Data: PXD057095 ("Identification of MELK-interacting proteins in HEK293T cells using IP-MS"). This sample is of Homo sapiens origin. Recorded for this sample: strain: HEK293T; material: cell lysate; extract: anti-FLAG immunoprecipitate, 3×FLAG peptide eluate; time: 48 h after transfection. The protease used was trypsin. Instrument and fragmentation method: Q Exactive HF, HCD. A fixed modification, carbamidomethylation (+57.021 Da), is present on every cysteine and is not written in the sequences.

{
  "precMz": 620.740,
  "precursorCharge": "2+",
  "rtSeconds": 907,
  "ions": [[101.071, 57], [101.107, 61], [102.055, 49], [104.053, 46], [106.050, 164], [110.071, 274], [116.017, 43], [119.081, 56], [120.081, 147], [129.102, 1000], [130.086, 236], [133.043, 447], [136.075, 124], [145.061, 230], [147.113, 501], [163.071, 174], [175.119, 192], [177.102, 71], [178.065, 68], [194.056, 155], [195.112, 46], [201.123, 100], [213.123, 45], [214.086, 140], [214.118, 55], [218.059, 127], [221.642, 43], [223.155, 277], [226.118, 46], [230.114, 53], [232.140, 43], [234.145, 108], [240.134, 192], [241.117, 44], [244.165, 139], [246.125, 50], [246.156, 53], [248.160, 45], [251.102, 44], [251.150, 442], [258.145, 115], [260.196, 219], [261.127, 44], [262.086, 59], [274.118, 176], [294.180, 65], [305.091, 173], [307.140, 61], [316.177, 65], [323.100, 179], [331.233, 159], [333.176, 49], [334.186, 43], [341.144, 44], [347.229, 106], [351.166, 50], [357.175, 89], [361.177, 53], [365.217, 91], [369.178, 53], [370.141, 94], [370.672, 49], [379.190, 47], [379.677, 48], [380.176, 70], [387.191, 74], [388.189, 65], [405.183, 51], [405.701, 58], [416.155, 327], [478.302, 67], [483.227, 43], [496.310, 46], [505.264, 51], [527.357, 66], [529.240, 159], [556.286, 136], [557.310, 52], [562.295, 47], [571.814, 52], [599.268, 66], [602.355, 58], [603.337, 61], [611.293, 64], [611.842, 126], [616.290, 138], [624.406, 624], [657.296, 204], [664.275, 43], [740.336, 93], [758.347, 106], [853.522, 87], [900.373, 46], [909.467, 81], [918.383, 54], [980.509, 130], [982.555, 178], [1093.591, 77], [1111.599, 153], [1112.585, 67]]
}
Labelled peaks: 101.071 = imm(Q) | 106.050 = y1 | 110.071 = imm(H) | 133.043 = imm(C(cam)) | 136.075 = imm(Y) | 145.061 = y2-H2O | 163.071 = y2 | 251.102 = a2 | 305.091 = y3-H2O | 323.100 = y3 | 370.672 = b6-H2O^2+ | 379.677 = b6^2+ | 416.155 = b3 | 529.240 = b4 | 657.296 = b5 | 740.336 = b6-H2O | 758.347 = b6 | 900.373 = b7-H2O | 918.383 = b7
Candidate peptides:
1) DYHLQTCCGS	99%
PTMs: only the fixed ones
Theoretical neutral mass: 1239.4649 Da
Intensity explained: 24%
Bonds covered: 7 of 9
Species: Homo sapiens
Precursor neutral mass: 1239.465 Da
Specificity: one end was not made by the enzyme
Order not shown by the fragments: D1-H3